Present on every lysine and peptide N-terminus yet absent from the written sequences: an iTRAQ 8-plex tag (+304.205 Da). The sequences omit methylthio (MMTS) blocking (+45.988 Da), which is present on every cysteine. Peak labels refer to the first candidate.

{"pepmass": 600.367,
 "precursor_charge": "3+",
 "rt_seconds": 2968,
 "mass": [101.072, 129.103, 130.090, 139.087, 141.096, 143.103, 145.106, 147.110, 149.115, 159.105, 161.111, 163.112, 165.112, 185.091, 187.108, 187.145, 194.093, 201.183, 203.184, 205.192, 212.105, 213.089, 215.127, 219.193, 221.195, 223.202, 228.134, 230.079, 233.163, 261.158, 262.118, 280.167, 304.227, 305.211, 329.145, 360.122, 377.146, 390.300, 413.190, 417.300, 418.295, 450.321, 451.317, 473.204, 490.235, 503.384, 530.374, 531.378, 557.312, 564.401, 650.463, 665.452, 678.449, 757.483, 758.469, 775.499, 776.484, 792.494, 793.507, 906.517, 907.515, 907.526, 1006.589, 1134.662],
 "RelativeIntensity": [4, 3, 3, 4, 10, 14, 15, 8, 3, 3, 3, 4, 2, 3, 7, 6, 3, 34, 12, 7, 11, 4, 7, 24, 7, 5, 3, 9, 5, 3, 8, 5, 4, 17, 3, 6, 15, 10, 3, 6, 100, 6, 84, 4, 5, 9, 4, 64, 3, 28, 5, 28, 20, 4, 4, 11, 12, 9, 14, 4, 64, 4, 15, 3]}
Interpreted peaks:
* 451.317 = y(1)
* 564.401 = y(2)
* 665.452 = y(3)
* 793.507 = y(4)
* 418.295 = b(1)
* 531.378 = b(2)
* 678.449 = b(3)
* 792.494 = b(4)
* 907.515 = b(5)
* 1006.589 = b(6)
* 775.499 = y(4)-H2O
* 776.484 = y(4)-NH3
* 390.300 = a(1)
* 503.384 = a(2)
* 650.463 = a(3)
* 228.134 = internal VQ
* 233.163 = internal LF-CO
* 261.158 = internal LF
* 262.118 = internal FN
* 329.145 = internal NDV
* 377.146 = internal FND
* 101.072 = immonium Q
* 305.211 = tag ion
Peptide: LLFNDVQTLK (almost certain)
Modifications: only the fixed ones | Formula: C69[13C]14H139N19[15N]2O22 | Intensity explained: 66% | Bond coverage: 9 of 9 | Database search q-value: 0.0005 | Protein: Plectin (PLEC, Q15149) | Species: Homo sapiens | Neutral mass: 1798.079 Da

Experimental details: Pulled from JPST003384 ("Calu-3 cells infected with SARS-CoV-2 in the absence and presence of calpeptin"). The analysed material came from Homo sapiens. Experimental condition: strain: Calu-3; material: cells. Proteins were subjected to digestion with trypsin. Recorded on TripleTOF 5600.